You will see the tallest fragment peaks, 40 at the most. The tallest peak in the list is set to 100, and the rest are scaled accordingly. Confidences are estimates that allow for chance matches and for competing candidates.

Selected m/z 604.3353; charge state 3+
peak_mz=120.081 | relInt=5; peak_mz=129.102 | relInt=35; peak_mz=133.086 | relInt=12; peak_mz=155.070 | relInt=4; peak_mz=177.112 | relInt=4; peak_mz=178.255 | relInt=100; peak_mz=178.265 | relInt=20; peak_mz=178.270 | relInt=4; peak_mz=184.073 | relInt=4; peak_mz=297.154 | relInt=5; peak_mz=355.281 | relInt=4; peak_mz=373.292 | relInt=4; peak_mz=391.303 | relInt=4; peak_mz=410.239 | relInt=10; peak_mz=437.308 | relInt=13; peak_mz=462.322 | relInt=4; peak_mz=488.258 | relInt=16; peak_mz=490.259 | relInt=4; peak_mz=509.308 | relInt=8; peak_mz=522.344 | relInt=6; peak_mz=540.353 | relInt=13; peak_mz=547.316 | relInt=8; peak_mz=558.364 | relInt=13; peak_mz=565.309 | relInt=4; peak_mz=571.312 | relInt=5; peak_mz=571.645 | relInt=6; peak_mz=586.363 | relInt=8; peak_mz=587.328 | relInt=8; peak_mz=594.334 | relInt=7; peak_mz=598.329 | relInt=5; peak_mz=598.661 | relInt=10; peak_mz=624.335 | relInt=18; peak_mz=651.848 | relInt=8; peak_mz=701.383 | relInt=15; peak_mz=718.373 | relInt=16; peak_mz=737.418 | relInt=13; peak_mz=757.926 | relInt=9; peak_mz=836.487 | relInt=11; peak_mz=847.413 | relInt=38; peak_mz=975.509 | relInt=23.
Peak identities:
ion	m/z
b3	297.154
b4	410.239
y8(2+)	488.258
y4	490.259
b5	509.308
b10(2+)	547.316
y10(2+)	594.334
precursor-H2O(3+)	598.329
precursor-NH3(3+)	598.661
b6	624.335
y11(2+)	651.848
y12(2+)	701.383
y6	718.373
b7	737.418
y13(2+)	757.926
b8	836.487
y7	847.413
y8	975.509
Proposed sequence: [-17.0265]-QGKIVDLVKELDRDTV (firm)
Modifications: cyclisation to pyroglutamate on the N-terminus
Calculated monoisotopic mass: 1809.9836 Da
Bonds covered: 9 of 15
Protein: Alpha-1-antitrypsin (SERPINA1, P01009)
Protein positions: 190-205
Order taken from the database: Q1-K3, L11-D12, R13-V16

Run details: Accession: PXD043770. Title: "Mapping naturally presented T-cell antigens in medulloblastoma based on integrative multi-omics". The origin of the sample is Homo sapiens. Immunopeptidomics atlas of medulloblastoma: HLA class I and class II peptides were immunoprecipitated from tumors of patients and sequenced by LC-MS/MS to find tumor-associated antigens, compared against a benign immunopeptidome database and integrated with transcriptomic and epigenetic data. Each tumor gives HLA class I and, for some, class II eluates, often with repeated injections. Enzyme field: none; sample not digested. Fragment spectra were generated by HCD and measured on Orbitrap Fusion Lumos.